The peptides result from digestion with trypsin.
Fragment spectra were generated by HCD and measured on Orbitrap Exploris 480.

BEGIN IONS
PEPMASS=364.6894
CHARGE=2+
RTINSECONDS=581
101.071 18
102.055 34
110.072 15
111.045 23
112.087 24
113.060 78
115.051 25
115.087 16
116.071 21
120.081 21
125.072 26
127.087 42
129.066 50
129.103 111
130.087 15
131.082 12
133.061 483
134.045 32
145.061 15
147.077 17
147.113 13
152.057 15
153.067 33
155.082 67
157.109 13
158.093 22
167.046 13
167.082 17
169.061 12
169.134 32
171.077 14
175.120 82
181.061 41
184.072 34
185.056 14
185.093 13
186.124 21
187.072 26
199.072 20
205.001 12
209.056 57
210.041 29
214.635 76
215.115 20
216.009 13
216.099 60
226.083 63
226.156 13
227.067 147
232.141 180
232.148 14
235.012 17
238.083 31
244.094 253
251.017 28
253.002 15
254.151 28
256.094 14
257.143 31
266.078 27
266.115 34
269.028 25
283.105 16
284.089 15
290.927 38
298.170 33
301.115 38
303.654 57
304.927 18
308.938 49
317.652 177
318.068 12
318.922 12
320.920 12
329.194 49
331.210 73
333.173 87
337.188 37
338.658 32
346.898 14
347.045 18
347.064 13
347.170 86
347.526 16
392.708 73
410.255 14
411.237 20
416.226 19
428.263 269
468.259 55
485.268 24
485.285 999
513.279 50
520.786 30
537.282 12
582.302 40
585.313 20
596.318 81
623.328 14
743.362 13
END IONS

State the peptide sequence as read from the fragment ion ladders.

Neutral precursor mass: 727.364 Da, from m/z 364.6894 at charge 2+.

The y series is read from the C-terminus and starts from water plus a proton (19.018):
y1 175.120: +156.102 = R
y2 232.141: +57.021 = G
y3 331.210: +99.069 = V
y4 428.263: +97.053 = P
y5 485.285: +57.022 = G
Whole peptide (MH+) minus the last y ion: 243.09 = tentatively D + Q, or E + N, or G + W, order unknown

b series, read from the N-terminus, beginning at a proton (1.007):
b2 244.094: +243.087 = tentatively D + Q, or E + N, or G + W, order unknown
b3 301.115: +57.021 = G

These steps get as far as [243.087]GPVGR, leaving the gaps open.

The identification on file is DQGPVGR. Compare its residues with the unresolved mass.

- DQ: calculated 243.086, observed 243.087
The peptide's calculated mass is 727.361 Da.

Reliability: very strong, 98%
Labelled peaks:
mz,ion
101.07,Q immonium
112.09,R-17 immonium
127.09,int. GP-28
155.08,int. GP
157.11,y1-18
158.09,y1-17
175.12,y1
214.64,y4(2+)
215.12,y2-17
216.10,a2
226.08,b2-18
227.07,b2-17
232.14,y2
244.09,b2
254.15,int. GPV
283.11,b3-18
284.09,b3-17
301.12,b3
331.21,y3
410.26,y4-18
411.24,y4-17
428.26,y4
468.26,y5-17
485.29,y5
596.32,y6-17